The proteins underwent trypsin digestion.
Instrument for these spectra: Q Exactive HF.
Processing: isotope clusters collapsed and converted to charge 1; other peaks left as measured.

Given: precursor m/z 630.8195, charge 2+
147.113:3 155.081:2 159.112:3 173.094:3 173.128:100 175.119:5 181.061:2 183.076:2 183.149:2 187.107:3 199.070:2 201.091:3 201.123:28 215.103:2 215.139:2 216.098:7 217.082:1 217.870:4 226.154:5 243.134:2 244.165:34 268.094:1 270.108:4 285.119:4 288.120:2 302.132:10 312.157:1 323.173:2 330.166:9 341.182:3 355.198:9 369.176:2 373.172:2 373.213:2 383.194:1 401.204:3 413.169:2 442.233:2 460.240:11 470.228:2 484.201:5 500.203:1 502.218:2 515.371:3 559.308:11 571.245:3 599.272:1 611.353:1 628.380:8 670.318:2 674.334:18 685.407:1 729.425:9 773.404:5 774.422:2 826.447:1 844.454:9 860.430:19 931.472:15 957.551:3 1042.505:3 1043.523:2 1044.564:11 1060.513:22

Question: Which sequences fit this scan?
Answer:
- SIEASVDVSEPK (confidence 0.99)

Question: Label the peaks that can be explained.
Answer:
147.113 → y(1)
159.112 → internal SV-CO
173.128 → a(2)
187.107 → internal SV
199.070 → internal SE-H2O
201.123 → b(2)
215.103 → internal VD
215.139 → internal IE-CO
217.082 → internal SE
226.154 → y(2)-H2O
243.134 → internal IE
244.165 → y(2)
270.108 → internal EAS-H2O
288.120 → internal EAS
302.132 → internal SVD
312.157 → b(3)-H2O
330.166 → b(3)
355.198 → y(3)-H2O
373.172 → internal ASVD
383.194 → b(4)-H2O
401.204 → b(4)
442.233 → y(4)-H2O
460.240 → y(4)
470.228 → b(5)-H2O
559.308 → y(5)
674.334 → y(6)
773.404 → y(7)
860.430 → y(8)
931.472 → y(9)
1042.505 → y(10)-H2O
1060.513 → y(10)

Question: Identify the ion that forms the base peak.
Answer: At m/z 173.128 the ion is a(2), which denotes the first 2 residues (SI), charge 1+, minus CO.

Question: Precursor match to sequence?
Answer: -0.1 ppm, based on a calculated m/z of 630.8195.

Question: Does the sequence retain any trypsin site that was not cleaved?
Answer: No missed sites.

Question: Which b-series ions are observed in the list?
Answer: b2, b3 and b4.